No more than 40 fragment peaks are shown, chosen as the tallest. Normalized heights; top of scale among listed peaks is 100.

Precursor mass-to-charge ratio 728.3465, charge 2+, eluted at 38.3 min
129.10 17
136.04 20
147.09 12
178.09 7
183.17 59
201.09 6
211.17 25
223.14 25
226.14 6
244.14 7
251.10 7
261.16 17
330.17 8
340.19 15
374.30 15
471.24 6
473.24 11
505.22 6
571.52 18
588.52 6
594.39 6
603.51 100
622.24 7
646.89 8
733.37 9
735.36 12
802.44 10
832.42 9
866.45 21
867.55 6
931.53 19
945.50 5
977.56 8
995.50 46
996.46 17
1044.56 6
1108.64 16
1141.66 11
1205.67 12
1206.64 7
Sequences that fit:
1. YSPIEMM[Oxidation]DVLNK: 0.90
2. YSPIEM[Oxidation]MDVLNK: 0.05
The doubt is over which residue is modified.
Precursor mass error: -0.1 ppm | Explained intensity: 61% | Backbone bonds with an ion: 11 of 11 | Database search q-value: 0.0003 | Neutral mass: 1454.678 Da | Stretches of unproven order: none
Assignments for the leading candidate: {"y1-H2O": 129.10, "y1": 147.09, "a2": 223.14, "y2-NH3": 244.14, "b2": 251.10, "y2": 261.16, "b3-H2O": 330.17, "y3": 374.30, "y4": 473.24, "y5": 588.52, "y10-H2O^2": 594.39, "y10^2": 603.51, "y11^2": 646.89, "y6": 735.36, "y7": 866.45, "y7 M+1": 867.55, "y8-H2O": 977.56, "y8": 995.50, "y8 M+1": 996.46, "y9": 1108.64, "y10": 1205.67, "y10 M+1": 1206.64}

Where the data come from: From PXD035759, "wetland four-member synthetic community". Recorded for this sample: organism: Ruminiclostridium cellulolyticum + Desulfovibrio vulgaris + Methanospirillum hungatei + Methanosaeta concilii; strain: H10 + Hildenborough + JF-1 + GP6; material: cells (quad-culture cell pellet); medium: modified VM medium with 10 g/L cellulose. Cleaved with trypsin. Peptides were fragmented with HCD and the spectra were recorded on LTQ Orbitrap Elite. Low-resolution MS/MS; allow 0.5 m/z on fragment masses.